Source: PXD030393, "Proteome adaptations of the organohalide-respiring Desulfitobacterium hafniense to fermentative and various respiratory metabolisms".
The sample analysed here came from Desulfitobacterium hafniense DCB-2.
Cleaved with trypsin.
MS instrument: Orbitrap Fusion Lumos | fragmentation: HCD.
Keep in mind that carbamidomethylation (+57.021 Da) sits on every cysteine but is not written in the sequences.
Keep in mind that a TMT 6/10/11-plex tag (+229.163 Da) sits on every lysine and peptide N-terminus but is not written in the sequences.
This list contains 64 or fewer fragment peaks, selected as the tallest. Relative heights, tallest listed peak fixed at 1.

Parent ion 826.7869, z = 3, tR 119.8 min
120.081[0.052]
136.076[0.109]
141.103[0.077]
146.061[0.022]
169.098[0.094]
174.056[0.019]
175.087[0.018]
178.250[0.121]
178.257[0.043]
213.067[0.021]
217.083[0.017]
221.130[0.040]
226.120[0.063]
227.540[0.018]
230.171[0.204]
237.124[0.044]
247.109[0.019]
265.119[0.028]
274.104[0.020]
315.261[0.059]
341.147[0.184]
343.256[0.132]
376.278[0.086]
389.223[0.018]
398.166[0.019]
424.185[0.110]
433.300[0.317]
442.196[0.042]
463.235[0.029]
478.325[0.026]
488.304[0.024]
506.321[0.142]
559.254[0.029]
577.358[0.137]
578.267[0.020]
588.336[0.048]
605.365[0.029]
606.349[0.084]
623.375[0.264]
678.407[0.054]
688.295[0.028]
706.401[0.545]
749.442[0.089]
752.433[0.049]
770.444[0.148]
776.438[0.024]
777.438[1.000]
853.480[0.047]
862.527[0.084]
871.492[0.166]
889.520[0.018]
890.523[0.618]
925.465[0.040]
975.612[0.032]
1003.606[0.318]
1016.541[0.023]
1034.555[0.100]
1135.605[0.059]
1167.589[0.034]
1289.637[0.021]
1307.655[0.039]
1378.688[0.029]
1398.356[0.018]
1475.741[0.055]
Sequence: LYAEAILPAGDTYTFW[Trp->Kynurenin]GK (prob. 0.90)
Formula: C112[13C]8H178N22[15N]2O32
Precursor error: +5.7 ppm
Matched intensity: 88%
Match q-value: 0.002
Protein: Meso-diaminopimelate D-dehydrogenase (Dhaf_0187, B8FZH2)
Location: 134-151
Fragment matches:
mz,ion
120.081,immonium F
136.076,immonium Y
141.103,internal PA-CO
169.098,internal PA
217.083,internal DT
226.120,internal PAG
230.171,tag ion
237.124,internal TY-CO
247.109,internal TY-H2O
265.119,internal TY
274.104,internal GDT
315.261,a1+
341.147,internal PAGD
343.256,b1+
376.278,y1+
433.300,y2+
442.196,internal PAGDT
478.325,a2+
506.321,b2+
577.358,b3+
605.365,y3-H2O+
606.349,y3-NH3+
623.375,y3+
678.407,a4+
706.401,b4+
749.442,a5+
752.433,y4-H2O+
770.444,y4+
777.438,b5+
853.480,y5-H2O+
862.527,a6+
871.492,y5+
890.523,b6+
975.612,a7+
1003.606,b7+
1016.541,y6-H2O+
1034.555,y6+
1135.605,y7+
1289.637,y9-H2O+
1307.655,y9+
1378.688,y10+
1475.741,y11+